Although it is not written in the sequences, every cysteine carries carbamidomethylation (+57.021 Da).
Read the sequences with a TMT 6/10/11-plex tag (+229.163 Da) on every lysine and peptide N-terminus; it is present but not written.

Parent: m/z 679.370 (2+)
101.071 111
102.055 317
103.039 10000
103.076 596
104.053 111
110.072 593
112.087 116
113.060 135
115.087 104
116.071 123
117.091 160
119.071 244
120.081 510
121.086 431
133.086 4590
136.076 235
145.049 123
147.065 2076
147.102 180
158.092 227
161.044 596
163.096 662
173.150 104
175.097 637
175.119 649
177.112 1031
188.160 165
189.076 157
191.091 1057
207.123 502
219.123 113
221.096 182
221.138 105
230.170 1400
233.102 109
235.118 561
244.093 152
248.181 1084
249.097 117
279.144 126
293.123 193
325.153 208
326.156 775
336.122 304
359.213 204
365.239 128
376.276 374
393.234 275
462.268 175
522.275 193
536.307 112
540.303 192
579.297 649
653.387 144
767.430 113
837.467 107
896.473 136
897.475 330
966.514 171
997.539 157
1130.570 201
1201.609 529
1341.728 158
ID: YFLNEVSTR (0.90)
Modified residues: only the fixed ones
Chemical formula: C59[13C]4H97N14[15N]O18
Explained intensity: 13%
Bond coverage: 6 of 8
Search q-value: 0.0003
Residues whose order the peaks leave open: V6-T8
Ions assigned: [(175.119, "y1"), (462.268, "y4"), (393.234, "b1"), (540.303, "b2"), (653.387, "b3"), (767.430, "b4"), (896.473, "b5"), (158.092, "y1-NH3"), (365.239, "a1"), (102.055, "immonium E"), (112.087, "immonium R-NH3"), (120.081, "immonium F"), (136.076, "immonium Y"), (230.170, "tag ion")]

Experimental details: Sample origin: Staphylococcus aureus. Conditions of this sample: tmt mix: ticagrelor doses and temperatures (2D thermal proteome profiling). The peptides come from proteins digested with trypsin. For these measurements the instrument was Q Exactive.